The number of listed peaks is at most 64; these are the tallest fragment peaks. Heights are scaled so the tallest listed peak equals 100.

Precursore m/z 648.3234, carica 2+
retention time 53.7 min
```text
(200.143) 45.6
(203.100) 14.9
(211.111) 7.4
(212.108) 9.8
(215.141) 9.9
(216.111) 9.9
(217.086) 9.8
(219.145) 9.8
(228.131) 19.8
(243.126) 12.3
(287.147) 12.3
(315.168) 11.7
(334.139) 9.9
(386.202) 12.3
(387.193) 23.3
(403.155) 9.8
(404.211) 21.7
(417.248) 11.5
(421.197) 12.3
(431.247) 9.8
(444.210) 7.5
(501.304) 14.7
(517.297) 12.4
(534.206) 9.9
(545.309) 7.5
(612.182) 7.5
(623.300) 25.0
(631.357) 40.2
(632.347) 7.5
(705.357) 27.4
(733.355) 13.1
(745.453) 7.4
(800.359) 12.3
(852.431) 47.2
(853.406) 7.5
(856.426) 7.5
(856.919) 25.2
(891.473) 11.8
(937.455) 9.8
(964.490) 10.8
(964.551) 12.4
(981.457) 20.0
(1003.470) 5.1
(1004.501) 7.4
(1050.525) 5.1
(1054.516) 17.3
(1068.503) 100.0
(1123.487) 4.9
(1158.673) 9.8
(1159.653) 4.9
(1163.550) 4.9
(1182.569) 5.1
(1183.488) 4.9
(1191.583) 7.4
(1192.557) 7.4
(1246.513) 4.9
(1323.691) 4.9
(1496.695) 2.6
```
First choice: NLSEFGMIQEK
Chance of being right: 0.90
Next best: none in contention
Modifications: none | Calculated mass: 1294.6227 Da | Cleavages seen: 6 of 10 | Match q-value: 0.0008 | Order not shown by the fragments: N1-L2, G6-M7, Q9-K11
Annotation: 1068.503: y9, 852.431: y7, 705.357: y6, 387.193: y3-NH3, 404.211: y3, 981.457: y8, 228.131: b2, 517.297: y4, 386.202: y3-H2O, 315.168: b3, 334.139: int. EFG, 444.210: b4, 211.111: b2-NH3, 1003.470: b9-NH3

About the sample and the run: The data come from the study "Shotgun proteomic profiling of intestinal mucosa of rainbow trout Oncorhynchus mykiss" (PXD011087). The analysed material came from Oncorhynchus mykiss. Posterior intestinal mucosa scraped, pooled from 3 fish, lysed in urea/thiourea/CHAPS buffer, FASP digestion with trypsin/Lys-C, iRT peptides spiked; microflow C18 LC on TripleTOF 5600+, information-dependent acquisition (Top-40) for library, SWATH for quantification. Peptides were produced with trypsin as the protease. Measurements were performed with TripleTOF 5600 as the instrument.